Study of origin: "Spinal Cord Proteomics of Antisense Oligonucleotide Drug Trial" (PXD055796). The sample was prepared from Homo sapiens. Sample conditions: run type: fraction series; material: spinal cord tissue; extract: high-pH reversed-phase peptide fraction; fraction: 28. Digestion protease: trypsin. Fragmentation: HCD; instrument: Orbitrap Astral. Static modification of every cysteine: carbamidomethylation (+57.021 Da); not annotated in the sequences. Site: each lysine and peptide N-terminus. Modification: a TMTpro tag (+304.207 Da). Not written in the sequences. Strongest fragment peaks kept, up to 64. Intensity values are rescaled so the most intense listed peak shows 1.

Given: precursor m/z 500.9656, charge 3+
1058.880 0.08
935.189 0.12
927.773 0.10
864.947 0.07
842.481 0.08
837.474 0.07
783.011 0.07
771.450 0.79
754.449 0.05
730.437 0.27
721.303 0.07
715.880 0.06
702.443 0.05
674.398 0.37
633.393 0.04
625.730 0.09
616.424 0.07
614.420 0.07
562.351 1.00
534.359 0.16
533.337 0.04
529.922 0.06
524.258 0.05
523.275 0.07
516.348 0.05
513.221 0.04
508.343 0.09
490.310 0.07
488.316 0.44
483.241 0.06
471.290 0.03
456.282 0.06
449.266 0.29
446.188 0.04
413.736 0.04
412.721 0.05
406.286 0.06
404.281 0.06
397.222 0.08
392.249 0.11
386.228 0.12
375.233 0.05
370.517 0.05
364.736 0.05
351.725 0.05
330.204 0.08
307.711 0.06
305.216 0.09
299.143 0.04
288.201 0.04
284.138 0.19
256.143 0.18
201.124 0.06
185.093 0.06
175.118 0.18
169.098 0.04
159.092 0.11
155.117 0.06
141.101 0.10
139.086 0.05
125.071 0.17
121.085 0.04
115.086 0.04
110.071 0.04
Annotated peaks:
| m/z | ion |
|---|---|
| 175.118 | y_1 +R |
| 288.201 | y_2 +L |
| 375.233 | y_3 +S |
| 488.316 | y_4 +I |
| 674.398 | y_5 +W |
| 771.450 | y_6 +P |
| 386.228 | y_6^2 |
| 842.481 | y_7 +A |
| 392.249 | b_1 +S |
| 449.266 | b_2 +G |
| 562.351 | b_3 +L |
| 730.437 | b_5 +PA |
| 471.290 | y_4-17 |
| 534.359 | a_3 |
| 702.443 | a_5 |
| 141.101 | internal PA-28 |
| 169.098 | internal PA |
| 201.124 | internal IS |
| 256.143 | internal PW-28 |
| 284.138 | internal PW |
| 397.222 | internal PWI |
| 159.092 | W immonium |
| 305.216 | tag ion |
Peptide: SGLPAPWISLR [confident, 99%]
Mass error: -2.3 ppm
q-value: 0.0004
Organism: Homo sapiens
Observed mass: 1499.875 Da
Order taken from the database: none